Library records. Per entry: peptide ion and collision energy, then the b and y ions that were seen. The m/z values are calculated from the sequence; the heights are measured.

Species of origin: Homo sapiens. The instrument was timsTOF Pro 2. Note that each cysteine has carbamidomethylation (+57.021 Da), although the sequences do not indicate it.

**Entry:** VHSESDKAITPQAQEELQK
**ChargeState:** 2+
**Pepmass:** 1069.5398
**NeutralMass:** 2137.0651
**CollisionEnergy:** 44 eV
Peak | Mass | Int. | ion
1 | 388.255 | 0.04 | y(3)
2 | 453.209 | 0.09 | b(4)
3 | 517.298 | 0.10 | y(4)
4 | 646.341 | 0.04 | y(5)
5 | 655.268 | 0.08 | b(6)
6 | 783.363 | 0.04 | b(7)
7 | 967.484 | 0.16 | b(9)
8 | 973.495 | 0.08 | y(8)
9 | 1068.532 | 0.12 | b(10)
10 | 1070.548 | 1.00 | y(9)
11 | 1171.595 | 0.10 | y(10)
12 | 1284.679 | 0.20 | y(11)
13 | 1293.643 | 0.08 | b(12)
14 | 1355.717 | 0.15 | y(12)
END

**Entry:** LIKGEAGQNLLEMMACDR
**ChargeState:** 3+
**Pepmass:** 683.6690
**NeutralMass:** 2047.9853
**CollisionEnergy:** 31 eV
Peak | Mass | Int. | ion
1 | 227.175 | 0.34 | b(2)
2 | 355.270 | 0.09 | b(3)
3 | 399.229 | 0.48 | b(8)(2+)
4 | 450.177 | 0.45 | y(3)
5 | 456.251 | 0.29 | b(9)(2+)
6 | 512.793 | 0.21 | b(10)(2+)
7 | 521.214 | 0.83 | y(4)
8 | 569.335 | 0.30 | b(11)(2+)
9 | 633.856 | 0.34 | b(12)(2+)
10 | 652.254 | 1.00 | y(5)
11 | 669.393 | 0.38 | b(7)
12 | 783.295 | 0.31 | y(6)
13 | 797.452 | 0.63 | b(8)
14 | 800.415 | 0.09 | b(15)(2+)
15 | 911.495 | 0.52 | b(9)
16 | 911.916 | 0.42 | y(16)(2+)
17 | 912.337 | 0.54 | y(7)
18 | 968.458 | 0.17 | y(17)(2+)
19 | 1024.579 | 0.41 | b(10)
20 | 1025.421 | 0.66 | y(8)
21 | 1138.505 | 0.50 | y(9)
22 | 1266.705 | 0.17 | b(12)
END

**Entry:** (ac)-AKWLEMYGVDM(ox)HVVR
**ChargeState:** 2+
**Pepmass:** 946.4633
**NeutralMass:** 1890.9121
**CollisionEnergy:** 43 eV
Peak | Mass | Int. | ion
1 | 428.229 | 0.40 | b(3)
2 | 541.313 | 0.26 | b(4)
3 | 657.350 | 0.73 | y(5)
4 | 670.356 | 0.40 | b(5)
5 | 772.377 | 0.25 | y(6)
6 | 801.396 | 0.40 | b(6)
7 | 871.445 | 0.24 | y(7)
8 | 928.467 | 0.90 | y(8)
9 | 964.460 | 0.44 | b(7)
10 | 1091.530 | 1.00 | y(9)
11 | 1120.550 | 0.35 | b(9)
12 | 1222.571 | 0.71 | y(10)
13 | 1351.613 | 0.38 | y(11)
14 | 1464.697 | 0.24 | y(12)
END

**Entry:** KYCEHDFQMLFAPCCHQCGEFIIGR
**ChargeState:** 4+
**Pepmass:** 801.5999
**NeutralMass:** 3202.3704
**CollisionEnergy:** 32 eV
Peak | Mass | Int. | ion
1 | 292.166 | 0.05 | b(2)
2 | 345.224 | 0.25 | y(3)
3 | 417.166 | 0.28 | b(6)(2+)
4 | 452.196 | 0.17 | b(3)
5 | 458.309 | 0.17 | y(4)
6 | 490.700 | 0.31 | b(7)(2+)
7 | 554.729 | 0.91 | b(8)(2+)
8 | 605.377 | 0.11 | y(5)
9 | 608.798 | 0.28 | y(10)(2+)
10 | 620.250 | 0.61 | b(9)(2+)
11 | 676.792 | 1.00 | b(10)(2+)
12 | 688.814 | 0.12 | y(11)(2+)
13 | 718.298 | 0.16 | b(5)
14 | 734.420 | 0.15 | y(6)
15 | 750.326 | 0.24 | b(11)(2+)
16 | 785.844 | 0.17 | b(12)(2+)
17 | 791.441 | 0.11 | y(7)
18 | 817.355 | 0.24 | y(13)(2+)
19 | 833.325 | 0.10 | b(6)
20 | 834.371 | 0.25 | b(13)(2+)
21 | 852.874 | 0.44 | y(14)(2+)
22 | 926.408 | 0.63 | y(15)(2+)
23 | 951.472 | 0.05 | y(8)
24 | 980.393 | 0.35 | b(7)
25 | 982.950 | 0.37 | y(16)(2+)
26 | 1048.470 | 0.18 | y(17)(2+)
27 | 1079.530 | 0.06 | y(9)
28 | 1108.452 | 0.23 | b(8)
29 | 1112.500 | 0.46 | y(18)(2+)
30 | 1186.034 | 0.14 | y(19)(2+)
31 | 1239.492 | 0.16 | b(9)
32 | 1352.576 | 0.05 | b(10)
33 | 1373.542 | 0.25 | b(21)(2+)
34 | 1376.598 | 0.21 | y(22)(2+)
35 | 1499.645 | 0.05 | b(11)
36 | 1633.703 | 0.11 | y(13)
END

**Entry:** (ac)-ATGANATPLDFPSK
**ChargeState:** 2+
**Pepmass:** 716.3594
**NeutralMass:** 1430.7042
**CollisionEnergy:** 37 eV
Peak | Mass | Int. | ion
1 | 272.124 | 0.12 | b(3)
2 | 331.198 | 0.51 | y(3)
3 | 343.161 | 0.47 | b(4)
4 | 457.204 | 0.26 | b(5)
5 | 478.266 | 1.00 | y(4)
6 | 528.241 | 0.75 | b(6)
7 | 593.293 | 0.12 | y(5)
8 | 629.289 | 0.58 | b(7)
9 | 706.377 | 0.14 | y(6)
10 | 803.430 | 0.66 | y(7)
11 | 904.477 | 0.07 | y(8)
12 | 975.515 | 0.31 | y(9)
13 | 1089.557 | 0.40 | y(10)
14 | 1101.521 | 0.07 | b(11)
15 | 1160.595 | 0.06 | y(11)
16 | 1217.616 | 0.23 | y(12)
17 | 1318.664 | 0.14 | y(13)
END

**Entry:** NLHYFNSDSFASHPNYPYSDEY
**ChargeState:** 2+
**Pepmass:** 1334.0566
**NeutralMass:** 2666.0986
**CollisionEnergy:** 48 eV
Peak | Mass | Int. | ion
1 | 528.257 | 0.89 | b(4)
2 | 773.299 | 0.19 | y(6)
3 | 936.362 | 0.21 | y(7)
4 | 1078.459 | 0.94 | b(9)
5 | 1147.458 | 0.25 | y(9)
6 | 1520.655 | 1.00 | b(13)
END

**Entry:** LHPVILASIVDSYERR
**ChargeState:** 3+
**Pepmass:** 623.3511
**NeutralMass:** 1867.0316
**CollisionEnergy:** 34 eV
Peak | Mass | Int. | ion
1 | 251.150 | 0.18 | b(2)
2 | 331.220 | 0.22 | y(2)
3 | 460.263 | 0.59 | y(3)
4 | 472.800 | 0.66 | b(9)(2+)
5 | 562.788 | 0.45 | y(9)(2+)
6 | 598.307 | 0.75 | y(10)(2+)
7 | 623.326 | 0.09 | y(4)
8 | 654.849 | 0.55 | y(11)(2+)
9 | 710.358 | 0.24 | y(5)
10 | 711.391 | 1.00 | y(12)(2+)
11 | 809.452 | 0.92 | y(14)(2+)
12 | 825.385 | 0.11 | y(6)
13 | 924.453 | 0.12 | y(7)
14 | 1124.569 | 0.19 | y(9)
15 | 1195.607 | 0.11 | y(10)
END

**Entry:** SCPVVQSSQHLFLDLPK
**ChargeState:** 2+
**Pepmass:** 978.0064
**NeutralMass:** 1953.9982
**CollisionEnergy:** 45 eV
Peak | Mass | Int. | ion
1 | 244.166 | 0.51 | y(2)
2 | 248.070 | 0.51 | b(2)
3 | 357.250 | 0.67 | y(3)
4 | 444.191 | 0.48 | b(4)
5 | 472.277 | 1.00 | y(4)
6 | 543.260 | 0.61 | b(5)
7 | 585.361 | 0.64 | y(5)
8 | 671.318 | 0.80 | b(6)
9 | 845.513 | 0.12 | y(7)
10 | 982.572 | 0.22 | y(8)
11 | 1110.631 | 0.49 | y(9)
12 | 1197.663 | 0.29 | y(10)
13 | 1284.695 | 0.86 | y(11)
14 | 1412.753 | 0.27 | y(12)
15 | 1511.822 | 0.27 | y(13)
16 | 1598.763 | 0.24 | b(14)
END

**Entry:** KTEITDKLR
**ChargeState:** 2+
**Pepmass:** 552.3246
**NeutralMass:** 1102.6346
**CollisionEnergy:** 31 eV
Peak | Mass | Int. | ion
1 | 230.150 | 0.34 | b(2)
2 | 416.298 | 0.59 | y(3)
3 | 472.277 | 0.72 | b(4)
4 | 632.373 | 0.44 | y(5)
5 | 745.457 | 1.00 | y(6)
6 | 874.499 | 0.54 | y(7)
7 | 975.547 | 0.69 | y(8)
END

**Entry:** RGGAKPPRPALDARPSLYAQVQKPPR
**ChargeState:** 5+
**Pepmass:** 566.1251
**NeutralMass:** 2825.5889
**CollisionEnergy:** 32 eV
Peak | Mass | Int. | ion
1 | 272.172 | 0.27 | y(2)
2 | 369.224 | 1.00 | y(3)
3 | 410.749 | 0.50 | b(8)(2+)
4 | 459.275 | 0.10 | b(9)(2+)
5 | 470.283 | 0.16 | b(5)
6 | 494.794 | 0.17 | b(10)(2+)
7 | 497.319 | 0.43 | y(4)
8 | 551.336 | 0.09 | b(11)(2+)
9 | 600.348 | 0.10 | y(10)(2+)
10 | 608.849 | 1.00 | b(12)(2+)
11 | 625.378 | 0.26 | y(5)
12 | 644.368 | 0.51 | b(13)(2+)
13 | 664.389 | 0.30 | b(7)
14 | 692.391 | 0.66 | y(12)(2+)
15 | 722.418 | 0.10 | b(14)(2+)
16 | 724.446 | 0.31 | y(6)
17 | 820.490 | 0.09 | b(8)
18 | 852.505 | 0.18 | y(7)
19 | 923.542 | 0.42 | y(8)
END

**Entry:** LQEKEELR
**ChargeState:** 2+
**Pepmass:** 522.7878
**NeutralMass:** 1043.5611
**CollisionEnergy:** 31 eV
Peak | Mass | Int. | ion
1 | 242.150 | 0.13 | b(2)
2 | 288.203 | 0.62 | y(2)
3 | 371.193 | 0.15 | b(3)
4 | 417.246 | 0.25 | y(3)
5 | 546.288 | 1.00 | y(4)
6 | 674.383 | 0.75 | y(5)
7 | 803.426 | 0.62 | y(6)
8 | 931.484 | 0.45 | y(7)
END

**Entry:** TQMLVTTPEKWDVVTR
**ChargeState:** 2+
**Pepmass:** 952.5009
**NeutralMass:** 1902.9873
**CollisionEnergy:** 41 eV
Peak | Mass | Int. | ion
1 | 474.238 | 0.45 | b(4)
2 | 573.307 | 1.00 | b(5)
3 | 1129.592 | 0.20 | b(10)
4 | 1129.600 | 0.20 | y(9)
5 | 1331.695 | 0.20 | y(11)
6 | 1430.764 | 0.20 | y(12)
7 | 1543.848 | 0.22 | y(13)
END

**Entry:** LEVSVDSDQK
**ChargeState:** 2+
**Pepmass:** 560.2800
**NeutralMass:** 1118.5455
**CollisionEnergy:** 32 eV
Peak | Mass | Int. | ion
1 | 243.134 | 0.59 | b(2)
2 | 275.171 | 0.55 | y(2)
3 | 390.198 | 1.00 | y(3)
4 | 477.230 | 0.14 | y(4)
5 | 592.257 | 0.84 | y(5)
6 | 691.326 | 0.59 | y(6)
7 | 778.358 | 0.12 | y(7)
8 | 877.426 | 0.59 | y(8)
9 | 1006.469 | 0.32 | y(9)
END